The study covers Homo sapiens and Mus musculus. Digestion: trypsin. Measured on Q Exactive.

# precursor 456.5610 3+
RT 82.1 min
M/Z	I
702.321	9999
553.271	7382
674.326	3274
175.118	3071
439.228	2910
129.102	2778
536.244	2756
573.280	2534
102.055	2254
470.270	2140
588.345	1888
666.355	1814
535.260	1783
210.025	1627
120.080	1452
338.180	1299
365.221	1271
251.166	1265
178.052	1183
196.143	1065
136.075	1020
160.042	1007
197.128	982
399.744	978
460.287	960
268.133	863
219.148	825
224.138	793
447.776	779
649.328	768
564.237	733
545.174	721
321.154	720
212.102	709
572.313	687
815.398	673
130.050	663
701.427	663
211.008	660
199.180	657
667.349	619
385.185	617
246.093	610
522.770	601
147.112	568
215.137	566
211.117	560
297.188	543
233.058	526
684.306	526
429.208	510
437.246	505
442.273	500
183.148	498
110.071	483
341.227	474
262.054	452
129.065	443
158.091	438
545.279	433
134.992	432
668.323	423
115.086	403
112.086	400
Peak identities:
- Imm-E, 102.055
- Imm-R-NH3, 112.086
- Imm-Y, 136.075
- y1-NH3+, 158.091
- y1+, 175.118
- b2-NH3+, 211.117
- EC internal, 233.058
- y4-H2O++, 268.133
- y2-NH3+, 321.154
- y2+, 338.180
- b3+, 341.227
- y3+, 439.228
- a4+, 442.273
- b4+, 470.270
- y4-H2O+, 535.260
- y4-NH3+, 536.244
- y4+, 553.271
- b5+, 573.280
- y5-NH3+, 649.328
- y5+, 666.355
- a6+, 674.326
- b6-H2O+, 684.306
- b6+, 702.321
- b7+, 815.398
Sequence: ARLECEINTYR - secure, 99%
Monoisotopic mass: 1366.6663 Da; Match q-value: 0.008; Order taken from the database: A1-L3